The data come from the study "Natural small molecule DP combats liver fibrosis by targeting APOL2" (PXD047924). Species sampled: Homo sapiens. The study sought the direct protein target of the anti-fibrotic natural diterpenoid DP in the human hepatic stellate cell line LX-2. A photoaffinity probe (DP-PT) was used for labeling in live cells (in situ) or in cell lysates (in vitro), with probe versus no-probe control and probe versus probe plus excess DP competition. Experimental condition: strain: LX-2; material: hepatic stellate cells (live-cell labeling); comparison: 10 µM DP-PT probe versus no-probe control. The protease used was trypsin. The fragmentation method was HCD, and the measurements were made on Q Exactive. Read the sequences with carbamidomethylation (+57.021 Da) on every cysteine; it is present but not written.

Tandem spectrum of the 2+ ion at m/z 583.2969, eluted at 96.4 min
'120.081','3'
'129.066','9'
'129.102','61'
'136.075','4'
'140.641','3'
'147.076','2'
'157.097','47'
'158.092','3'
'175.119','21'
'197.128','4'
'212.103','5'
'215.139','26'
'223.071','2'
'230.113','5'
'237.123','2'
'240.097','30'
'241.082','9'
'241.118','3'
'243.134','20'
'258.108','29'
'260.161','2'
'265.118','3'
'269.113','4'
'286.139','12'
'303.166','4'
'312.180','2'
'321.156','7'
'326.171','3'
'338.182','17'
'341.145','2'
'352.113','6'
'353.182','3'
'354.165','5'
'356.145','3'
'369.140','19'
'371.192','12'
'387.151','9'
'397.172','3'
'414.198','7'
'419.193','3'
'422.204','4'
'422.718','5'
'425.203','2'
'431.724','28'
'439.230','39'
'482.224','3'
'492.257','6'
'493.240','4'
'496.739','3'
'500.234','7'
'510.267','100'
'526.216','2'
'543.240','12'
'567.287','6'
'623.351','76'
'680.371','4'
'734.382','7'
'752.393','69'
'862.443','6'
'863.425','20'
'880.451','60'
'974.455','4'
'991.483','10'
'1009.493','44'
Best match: [Carbamyl]-LEQEIATYR 85%; else something else 15%
Mods: carbamylation on the N-terminus; Chemical formula: C50H80N14O18; Calculated mass: 1164.5775 Da; Mass error: +1.5 ppm; Share of listed intensity explained: 89%; Backbone bonds with an ion: 8 of 8
What each peak is: 175.12 = y1 | 338.18 = y2 | 439.23 = y3 | 510.27 = y4 | 623.35 = y5 | 312.18 = y5(2+) | 752.39 = y6 | 880.45 = y7 | 1009.49 = y8 | 157.10 = b1 | 286.14 = b2 | 414.20 = b3 | 543.24 = b4 | 158.09 = y1-17 | 321.16 = y2-17 | 422.20 = y3-17 | 492.26 = y4-18 | 493.24 = y4-17 | 734.38 = y6-18 | 862.44 = y7-18 | 863.43 = y7-17 | 431.72 = y7-18(2+) | 496.74 = y8-17(2+) | 397.17 = b3-17 | 526.22 = b4-17 | 129.10 = a1 | 215.14 = int EI-28 | 230.11 = int EQ-28 | 237.12 = int TY-28 | 240.10 = int EQ-18 | 243.13 = int EI | 258.11 = int EQ | 265.12 = int TY | 353.18 = int QEI-18 | 369.14 = int EQE-18 | 371.19 = int QEI | 387.15 = int EQE | 500.23 = int EQEI | 136.08 = Y immonium